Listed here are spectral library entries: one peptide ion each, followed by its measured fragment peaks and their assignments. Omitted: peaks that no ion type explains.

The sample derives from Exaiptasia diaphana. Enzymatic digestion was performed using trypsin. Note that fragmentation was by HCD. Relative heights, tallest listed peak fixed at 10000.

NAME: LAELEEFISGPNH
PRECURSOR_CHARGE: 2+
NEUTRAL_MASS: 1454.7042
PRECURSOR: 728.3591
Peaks
110.072,4871 (imm H)
120.081,5190 (imm F)
156.077,4585 (y1)
157.134,5068 (a2)
185.129,10000 (b2)
201.087,3914 (int(AE))
212.104,897 (int(PN))
215.139,1610 (int(EL-CO))
243.135,1204 (int(EL))
314.171,7148 (b3)
367.174,3176 (y3)
407.167,1278 (y4-NH3)
424.195,6211 (y4)
494.200,1554 (y5-NH3)
511.227,8550 (y5)
624.311,3408 (y6)
771.380,4539 (y7)
900.420,1112 (y8)
1029.460,1448 (y9)
//
Reliability: 0.99